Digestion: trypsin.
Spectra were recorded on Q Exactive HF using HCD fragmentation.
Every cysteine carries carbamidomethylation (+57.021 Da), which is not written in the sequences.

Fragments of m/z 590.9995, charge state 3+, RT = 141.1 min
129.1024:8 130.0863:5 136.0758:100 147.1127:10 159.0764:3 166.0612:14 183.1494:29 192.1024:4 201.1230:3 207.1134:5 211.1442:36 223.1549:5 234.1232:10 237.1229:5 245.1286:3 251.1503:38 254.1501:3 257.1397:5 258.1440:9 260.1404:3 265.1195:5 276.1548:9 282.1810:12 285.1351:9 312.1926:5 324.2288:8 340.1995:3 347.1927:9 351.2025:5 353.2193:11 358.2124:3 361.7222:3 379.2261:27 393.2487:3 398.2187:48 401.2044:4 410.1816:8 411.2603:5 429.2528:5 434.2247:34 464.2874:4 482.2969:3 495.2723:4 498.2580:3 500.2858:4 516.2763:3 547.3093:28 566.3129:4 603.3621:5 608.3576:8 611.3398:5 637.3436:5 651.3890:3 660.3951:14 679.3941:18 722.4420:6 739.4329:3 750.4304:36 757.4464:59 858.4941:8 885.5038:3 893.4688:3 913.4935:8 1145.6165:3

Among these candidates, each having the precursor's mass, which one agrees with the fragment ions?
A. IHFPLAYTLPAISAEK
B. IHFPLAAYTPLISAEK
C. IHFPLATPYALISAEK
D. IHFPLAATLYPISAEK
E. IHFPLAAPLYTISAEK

B (IHFPLAAYTPLISAEK). A count of matched b and y ions gives 11 for A, 17 for B, 12 for C, 12 for D and 12 for E.

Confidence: 0.99
Fragment ions: y1+ 147.1127, y2+ 276.1548, y3+ 347.1927, y4+ 434.2247, y5+ 547.3093, y6+ 660.3951, y7+ 757.4464, y7++ 379.2261, y8+ 858.4941, b2+ 251.1503, b3+ 398.2187, b4+ 495.2723, b5+ 608.3576, b6+ 679.3941, b6++ 340.1995, b7+ 750.4304, b8+ 913.4935, y1-H2O+ 129.1024, y1-NH3+ 130.0863, y2-H2O+ 258.1440, y7-H2O+ 739.4329, y11-H2O+ 1145.6165, a2+ 223.1549, a8+ 885.5038, int. SA 159.0764, int. PL-CO 183.1494, int. IS 201.1230, int. PL 211.1442, int. YT-CO 237.1229, int. FP 245.1286, int. HF-CO 257.1397, int. YT 265.1195, int. PLA 282.1810, int. HF 285.1351, int. TPL 312.1926, int. PLI 324.2288, int. PLAA 353.2193, int. FPL 358.2124, int. ISAE 401.2044, int. PLIS 411.2603, int. FPLA 429.2528, int. PLISA 482.2969, int. PLISAE 611.3398, Y immonium 136.0758